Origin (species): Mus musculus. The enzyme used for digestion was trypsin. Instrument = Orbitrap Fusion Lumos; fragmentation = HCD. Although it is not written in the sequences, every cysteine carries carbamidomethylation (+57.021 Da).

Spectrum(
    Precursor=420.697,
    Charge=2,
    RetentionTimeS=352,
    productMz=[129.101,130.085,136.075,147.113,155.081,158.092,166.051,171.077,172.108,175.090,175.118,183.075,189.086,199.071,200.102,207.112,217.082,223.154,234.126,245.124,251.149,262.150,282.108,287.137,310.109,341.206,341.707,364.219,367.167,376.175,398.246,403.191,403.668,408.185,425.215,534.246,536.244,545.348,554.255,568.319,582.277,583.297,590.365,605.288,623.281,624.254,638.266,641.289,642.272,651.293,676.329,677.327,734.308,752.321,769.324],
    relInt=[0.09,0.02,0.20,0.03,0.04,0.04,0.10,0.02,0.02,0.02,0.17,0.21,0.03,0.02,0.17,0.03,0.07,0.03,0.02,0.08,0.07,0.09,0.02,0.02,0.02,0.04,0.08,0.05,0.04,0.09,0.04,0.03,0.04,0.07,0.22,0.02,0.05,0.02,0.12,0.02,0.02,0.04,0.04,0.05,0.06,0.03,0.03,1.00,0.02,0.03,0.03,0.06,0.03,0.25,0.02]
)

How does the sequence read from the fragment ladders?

Neutral mass 839.379 Da (precursor m/z 420.697, 2+).

Reading from the C-terminal end, the y series starts at water plus a proton (19.018):
y1 175.118: +156.100 = R
y2 262.150: +87.032 = S
y3 425.215: +163.065 = Y
y4 554.255: +129.040 = E
y5 641.289: +87.034 = S
How far from the last y ion to MH+? 199.10 = possibly A + Q

Reading from the N-terminal end, the b series starts at a proton (1.007):
b2 200.102: +199.095 = possibly A + Q
b3 287.137: +87.035 = S

Reading, N- to C-terminus: [gap 199.095]SEYSR (unresolved stretches are given as masses).

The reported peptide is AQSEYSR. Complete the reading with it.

199.095 Da is AQ, whose residues add up to 199.096.
Its calculated mass is 839.377 Da, and the precursor gives 839.379.

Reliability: 99%
Interpreted peaks:
136.075: immonium Y
158.092: y1-NH3
172.108: a2
175.118: y1
183.075: b2-NH3
189.086: internal SE-CO
199.071: internal SE-H2O
200.102: b2
217.082: internal SE
245.124: y2-NH3
262.150: y2
287.137: b3
376.175: y6-H2O++
408.185: y3-NH3
425.215: y3
536.244: y4-H2O
554.255: y4
623.281: y5-H2O
641.289: y5
752.321: y6-NH3